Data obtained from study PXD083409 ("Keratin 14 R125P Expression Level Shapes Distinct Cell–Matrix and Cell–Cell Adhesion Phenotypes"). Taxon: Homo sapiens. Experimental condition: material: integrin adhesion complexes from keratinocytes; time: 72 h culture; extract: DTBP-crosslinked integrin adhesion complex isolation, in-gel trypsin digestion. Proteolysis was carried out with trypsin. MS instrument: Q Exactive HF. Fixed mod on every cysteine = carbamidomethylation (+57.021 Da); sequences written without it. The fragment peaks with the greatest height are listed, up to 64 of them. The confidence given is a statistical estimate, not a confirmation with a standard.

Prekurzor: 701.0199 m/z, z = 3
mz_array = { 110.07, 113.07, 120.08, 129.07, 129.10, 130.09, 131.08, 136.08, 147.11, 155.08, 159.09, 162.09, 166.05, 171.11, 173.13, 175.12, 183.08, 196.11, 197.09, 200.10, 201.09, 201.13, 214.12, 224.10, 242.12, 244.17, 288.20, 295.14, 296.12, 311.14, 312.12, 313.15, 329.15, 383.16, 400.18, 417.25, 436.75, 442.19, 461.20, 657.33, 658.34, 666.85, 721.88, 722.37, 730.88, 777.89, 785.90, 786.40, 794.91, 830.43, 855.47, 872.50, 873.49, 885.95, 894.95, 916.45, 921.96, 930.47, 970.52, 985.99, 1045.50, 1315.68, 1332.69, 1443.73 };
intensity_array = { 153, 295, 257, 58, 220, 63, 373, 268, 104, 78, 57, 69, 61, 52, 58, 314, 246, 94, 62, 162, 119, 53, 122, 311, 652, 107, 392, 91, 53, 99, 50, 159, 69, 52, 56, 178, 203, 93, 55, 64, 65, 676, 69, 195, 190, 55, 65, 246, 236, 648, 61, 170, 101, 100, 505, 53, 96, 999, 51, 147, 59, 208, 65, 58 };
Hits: {"(ac)-AQAEAQQPTFDALRDELR": "85%", "none of these": "15%"}
PTMs: acetylation on the N-terminus; Mass error: +6.8 ppm; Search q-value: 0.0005; From protein: Plectin (PLEC, Q15149); Residues: 1274-1291; Organism: Homo sapiens; Measured neutral mass: 2100.038 Da; Stretches of unproven order: A1-Q2, P8-D11, A12-D15
Ion assignments: 175.12 is y1; 288.20 is y2; 417.25 is y3; 872.50 is y7; 436.75 is y7²⁺; 1332.69 is y11; 666.85 is y11²⁺; 730.88 is y12²⁺; 794.91 is y13²⁺; 830.43 is y14²⁺; 894.95 is y15²⁺; 930.47 is y16²⁺; 242.12 is b2; 313.15 is b3; 442.19 is b4; 855.47 is y7-NH3; 1315.68 is y11-NH3; 658.34 is y11-NH3²⁺; 1443.73 is y12-NH3; 721.88 is y12-H2O²⁺; 722.37 is y12-NH3²⁺; 785.90 is y13-H2O²⁺; 786.40 is y13-NH3²⁺; 885.95 is y15-H2O²⁺; 921.96 is y16-NH3²⁺; 985.99 is y17-NH3²⁺; 224.10 is b2-H2O; 295.14 is b3-H2O; 296.12 is b3-NH3; 214.12 is a2; 183.08 is int(AE-H2O); 200.10 is int(QA); 201.09 is int(AE); 311.14 is int(QAE-H2O); 329.15 is int(QAE); 400.18 is int(QAEA); 461.20 is int(PTFD); 120.08 is imm F